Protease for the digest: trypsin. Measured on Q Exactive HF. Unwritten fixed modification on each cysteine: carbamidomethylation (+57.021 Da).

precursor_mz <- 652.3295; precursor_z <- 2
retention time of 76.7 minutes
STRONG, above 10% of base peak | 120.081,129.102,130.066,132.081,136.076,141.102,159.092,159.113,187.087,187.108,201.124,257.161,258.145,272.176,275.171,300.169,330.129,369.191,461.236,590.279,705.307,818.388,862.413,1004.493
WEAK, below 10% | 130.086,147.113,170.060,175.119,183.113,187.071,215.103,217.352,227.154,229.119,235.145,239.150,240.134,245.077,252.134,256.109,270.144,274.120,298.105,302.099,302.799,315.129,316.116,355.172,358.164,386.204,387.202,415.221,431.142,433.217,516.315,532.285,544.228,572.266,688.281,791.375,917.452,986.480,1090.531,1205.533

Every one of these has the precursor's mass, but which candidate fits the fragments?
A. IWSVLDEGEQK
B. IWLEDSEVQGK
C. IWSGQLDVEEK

A
In terms of matched b and y ions, the counts are 10 for A, 3 for B and 5 for C.

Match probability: 0.99
Fragment annotation: 129.102 y1-H2O | 130.086 y1-NH3 | 147.113 y1 | 159.092 immonium W | 159.113 SV-CO internal | 187.071 EG internal | 187.108 SV internal | 201.124 LD-CO internal | 229.119 LD internal | 245.077 DE internal | 256.109 WS-H2O internal | 257.161 y2-H2O | 258.145 y2-NH3 | 272.176 a2 | 274.120 WS internal | 275.171 y2 | 298.105 EGE-H2O internal | 300.169 b2 | 302.099 DEG internal | 315.129 GEQ internal | 316.116 EGE internal | 358.164 LDE internal | 369.191 b3-H2O | 386.204 y3-H2O | 387.202 b3 | 415.221 SVLD internal | 431.142 DEGE internal | 461.236 y4 | 572.266 y5-H2O | 590.279 y5 | 688.281 y6-NH3 | 705.307 y6 | 818.388 y7 | 917.452 y8 | 986.480 y9-H2O | 1004.493 y9